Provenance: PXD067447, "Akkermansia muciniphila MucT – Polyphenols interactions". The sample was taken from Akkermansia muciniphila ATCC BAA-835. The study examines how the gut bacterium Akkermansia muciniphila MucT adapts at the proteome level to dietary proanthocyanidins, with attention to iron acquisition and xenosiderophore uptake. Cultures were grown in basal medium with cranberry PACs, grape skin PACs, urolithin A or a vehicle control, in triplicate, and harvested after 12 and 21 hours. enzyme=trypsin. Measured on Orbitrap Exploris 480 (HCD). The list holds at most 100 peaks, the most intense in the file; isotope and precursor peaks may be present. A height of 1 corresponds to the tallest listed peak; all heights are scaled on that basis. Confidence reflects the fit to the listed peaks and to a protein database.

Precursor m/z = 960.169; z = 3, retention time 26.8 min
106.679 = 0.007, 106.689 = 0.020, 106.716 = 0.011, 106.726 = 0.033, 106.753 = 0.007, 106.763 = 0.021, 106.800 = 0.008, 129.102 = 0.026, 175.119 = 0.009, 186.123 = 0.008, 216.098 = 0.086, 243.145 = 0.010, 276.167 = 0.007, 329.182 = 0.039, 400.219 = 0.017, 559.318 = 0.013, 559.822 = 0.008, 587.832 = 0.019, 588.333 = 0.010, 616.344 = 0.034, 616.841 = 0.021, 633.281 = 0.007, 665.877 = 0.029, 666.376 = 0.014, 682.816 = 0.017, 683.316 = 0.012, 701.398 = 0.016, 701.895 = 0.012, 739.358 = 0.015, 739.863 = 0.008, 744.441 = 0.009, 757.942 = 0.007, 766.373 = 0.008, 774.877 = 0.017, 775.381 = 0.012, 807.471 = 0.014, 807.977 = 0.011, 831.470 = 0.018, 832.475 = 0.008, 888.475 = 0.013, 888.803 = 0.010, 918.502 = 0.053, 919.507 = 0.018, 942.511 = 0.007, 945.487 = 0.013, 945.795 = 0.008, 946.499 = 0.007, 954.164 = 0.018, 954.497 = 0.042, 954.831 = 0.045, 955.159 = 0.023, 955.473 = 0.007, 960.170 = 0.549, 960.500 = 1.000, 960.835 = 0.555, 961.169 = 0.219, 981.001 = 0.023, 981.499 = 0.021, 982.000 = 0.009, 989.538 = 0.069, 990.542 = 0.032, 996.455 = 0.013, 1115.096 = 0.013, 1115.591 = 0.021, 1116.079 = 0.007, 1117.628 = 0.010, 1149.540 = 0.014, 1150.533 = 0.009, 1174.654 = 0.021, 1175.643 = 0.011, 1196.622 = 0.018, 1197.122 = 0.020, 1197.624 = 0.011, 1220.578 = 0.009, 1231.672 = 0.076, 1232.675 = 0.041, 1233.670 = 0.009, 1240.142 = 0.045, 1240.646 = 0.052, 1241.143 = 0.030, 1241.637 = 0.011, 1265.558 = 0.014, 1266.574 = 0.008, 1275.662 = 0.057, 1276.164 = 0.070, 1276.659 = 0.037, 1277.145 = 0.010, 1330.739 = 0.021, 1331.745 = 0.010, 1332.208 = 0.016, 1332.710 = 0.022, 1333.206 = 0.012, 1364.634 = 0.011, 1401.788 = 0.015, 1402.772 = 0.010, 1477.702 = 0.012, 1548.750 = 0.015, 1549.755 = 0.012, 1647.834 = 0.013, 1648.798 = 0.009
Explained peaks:
ion	m/z
y1	175.119
y2	276.167
y6	744.441
y7	831.470
y8	918.502
y9	989.538
y10	1117.628
y10++	559.318
y11	1174.654
y11++	587.832
y12	1231.672
y12++	616.344
y13	1330.739
y13++	665.877
y14	1401.788
y14++	701.398
y15++	757.942
y16++	807.471
y22++	1115.096
y23++	1196.622
y24++	1240.142
y25++	1275.662
y26++	1332.208
y26+++	888.475
b2	216.098
b3	329.182
b4	400.219
b9	996.455
b12	1265.558
b12++	633.281
b13	1364.634
b13++	682.816
b14	1477.702
b14++	739.358
b15	1548.750
b15++	774.877
b16	1647.834
b19++	945.487
b20++	981.001
b15-NH3++	766.373
prec-H2O+++	954.164
prec-NH3+++	954.497
prec+++	960.170
internal GK	186.123
internal GGK	243.145
y10++ M+1	559.822
y11++ M+1	588.333
y12++ M+1	616.841
y13++ M+1	666.376
b13++ M+1	683.316
y14++ M+1	701.895
b14++ M+1	739.863
b15++ M+1	775.381
y16++ M+1	807.977
y7 M+1	832.475
y26+++ M+1	888.803
y8 M+1	919.507
prec-NH3+++ M+1	954.831
prec-NH3+++ M+2	955.159
prec+++ M+1	960.500
prec+++ M+2	960.835
prec+++ M+3	961.169
b20++ M+1	981.499
b20++ M+2	982.000
y9 M+1	990.542
y22++ M+1	1115.591
y23++ M+1	1197.122
y23++ M+2	1197.624
y12 M+1	1232.675
y12 M+2	1233.670
y24++ M+1	1240.646
y24++ M+2	1241.143
y24++ M+3	1241.637
y25++ M+1	1276.164
y25++ M+2	1276.659
y13 M+1	1331.745
y26++ M+1	1332.710
y26++ M+2	1333.206
b15 M+1	1549.755
Matches:
1. TNIASYSCRPGDVIAVGGKASSQQLVTR: 0.99
Formula: C121H204N38O41S
Calculated mass: 2877.4767 Da
Matched intensity: 94%
Cleavages seen: 19 of 27
Neutral mass: 2877.485 Da
Order not fixed by the main ion series: T1-N2, S7-R9, P10-D12, Q23-V26